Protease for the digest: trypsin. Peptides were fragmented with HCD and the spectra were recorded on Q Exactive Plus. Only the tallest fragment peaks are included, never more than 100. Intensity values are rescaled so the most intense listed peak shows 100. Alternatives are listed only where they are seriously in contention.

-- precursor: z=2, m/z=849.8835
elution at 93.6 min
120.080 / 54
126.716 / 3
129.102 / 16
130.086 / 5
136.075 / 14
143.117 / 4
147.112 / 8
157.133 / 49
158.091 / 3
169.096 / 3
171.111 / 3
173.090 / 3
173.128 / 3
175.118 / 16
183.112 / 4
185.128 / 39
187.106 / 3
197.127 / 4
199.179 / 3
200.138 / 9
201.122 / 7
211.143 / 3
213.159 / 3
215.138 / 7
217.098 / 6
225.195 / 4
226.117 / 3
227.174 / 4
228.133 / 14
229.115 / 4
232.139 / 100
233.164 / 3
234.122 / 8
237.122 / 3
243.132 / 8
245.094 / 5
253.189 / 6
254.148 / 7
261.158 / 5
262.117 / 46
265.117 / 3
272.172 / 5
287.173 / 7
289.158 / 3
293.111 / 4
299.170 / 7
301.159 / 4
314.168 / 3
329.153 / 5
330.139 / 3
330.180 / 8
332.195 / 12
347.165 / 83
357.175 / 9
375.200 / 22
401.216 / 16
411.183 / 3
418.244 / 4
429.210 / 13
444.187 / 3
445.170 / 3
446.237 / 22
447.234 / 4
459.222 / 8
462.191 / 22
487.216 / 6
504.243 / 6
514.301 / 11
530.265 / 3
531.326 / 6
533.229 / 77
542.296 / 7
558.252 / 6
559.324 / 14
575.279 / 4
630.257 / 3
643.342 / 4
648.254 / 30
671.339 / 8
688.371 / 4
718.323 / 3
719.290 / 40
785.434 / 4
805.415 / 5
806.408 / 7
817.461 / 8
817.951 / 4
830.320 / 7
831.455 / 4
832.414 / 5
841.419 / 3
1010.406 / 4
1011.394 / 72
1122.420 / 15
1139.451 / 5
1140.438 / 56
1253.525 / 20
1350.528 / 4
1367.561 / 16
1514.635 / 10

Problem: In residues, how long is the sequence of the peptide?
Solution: Peptide length = 15 residues.

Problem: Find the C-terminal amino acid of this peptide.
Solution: Arginine [R].

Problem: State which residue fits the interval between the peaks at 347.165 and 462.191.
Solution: The spacing of 115.026 matches aspartate (D), whose residue mass is 115.027.

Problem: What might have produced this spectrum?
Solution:
* AIFNLEYEAN(deam)ADN(deam)GR (99%)

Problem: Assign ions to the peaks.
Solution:
| m/z | ion |
|---|---|
| 120.080 | immonium F |
| 136.075 | immonium Y |
| 157.133 | a2 |
| 158.091 | y1-NH3 |
| 175.118 | y1 |
| 185.128 | b2 |
| 200.138 | NL-CO internal |
| 215.138 | LE-CO internal |
| 228.133 | NL internal |
| 232.139 | y2 |
| 233.164 | IF-CO internal |
| 234.122 | FN-CO internal |
| 243.132 | LE internal |
| 261.158 | IF internal |
| 262.117 | FN internal |
| 265.117 | EY-CO internal |
| 293.111 | EY internal |
| 329.153 | y3-H2O |
| 330.139 | y3-NH3 |
| 332.195 | b3 |
| 347.165 | y3 |
| 357.175 | NLE internal |
| 375.200 | IFN internal |
| 418.244 | a4 |
| 429.210 | b4-NH3 |
| 445.170 | y4-NH3 |
| 446.237 | b4 |
| 462.191 | y4 |
| 504.243 | FNLE internal |
| 531.326 | a5 |
| 533.229 | y5 |
| 542.296 | b5-NH3 |
| 559.324 | b5 |
| 648.254 | y6 |
| 671.339 | b6-NH3 |
| 719.290 | y7 |
| 830.320 | y8-H2O |
| 1011.394 | y9 |
| 1122.420 | y10-H2O |
| 1140.438 | y10 |
| 1253.525 | y11 |
| 1350.528 | y12-NH3 |
| 1367.561 | y12 |
| 1514.635 | y13 |

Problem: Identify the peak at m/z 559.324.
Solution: The signal at m/z 559.324 corresponds to b5, namely the first 5 residues (AIFNL), charge 1+.